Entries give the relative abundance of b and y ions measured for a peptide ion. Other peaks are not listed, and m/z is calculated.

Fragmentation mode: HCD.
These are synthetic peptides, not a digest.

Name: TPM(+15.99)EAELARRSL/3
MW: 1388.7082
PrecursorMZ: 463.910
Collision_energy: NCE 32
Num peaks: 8
199.11 98 b2
301.69 49 y5++
358.23 171 y6++
422.75 49 y7++
458.27 317 y8++
522.79 878 y9++
596.31 999 y10++
644.84 366 y11++

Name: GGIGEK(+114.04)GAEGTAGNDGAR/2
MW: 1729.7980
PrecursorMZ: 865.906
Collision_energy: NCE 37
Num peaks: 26
175.12 120 y1
228.13 40 b3
246.16 10 y2
285.16 60 b4
303.18 569 y3
414.20 30 b5
418.20 40 y4
532.25 40 y5
589.27 170 y6
656.34 50 b6
659.31 30 y13++
660.31 180 y7
713.36 10 b7
743.33 30 b16++
752.34 10 y15++
761.35 110 y8
784.39 10 b8
808.88 30 y16++
818.38 559 y9
947.42 350 y10
1018.45 240 y11
1075.48 999 y12
1317.61 160 y13
1428.64 10 b15
1446.66 20 y14
1503.68 70 y15

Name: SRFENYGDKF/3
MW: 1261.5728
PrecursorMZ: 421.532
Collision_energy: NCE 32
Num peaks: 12
166.09 159 y1
244.14 449 b2
260.63 14 b4++
294.18 391 y2
315.15 14 y5++
391.21 376 b3
409.21 203 y3
466.23 652 y4
520.25 739 b4
629.29 87 y5
634.29 999 b5
743.34 14 y6

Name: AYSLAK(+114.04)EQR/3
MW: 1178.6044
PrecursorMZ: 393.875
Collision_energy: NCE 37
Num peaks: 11
175.12 340 y1
235.11 150 b2
303.18 639 y2
322.14 40 b3
337.68 40 y4++
373.20 40 y5++
432.22 639 y3
674.36 440 y4
745.40 999 y5
858.48 90 y6
945.51 80 y7

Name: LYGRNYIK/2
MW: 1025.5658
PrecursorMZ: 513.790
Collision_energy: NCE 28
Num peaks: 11
147.11 999 y1
260.20 170 y2
277.15 110 b2
375.72 80 y6++
384.20 180 b6++
457.25 380 y7++
604.32 130 b5
750.43 649 y6
767.38 879 b6
880.47 939 b7
913.49 400 y7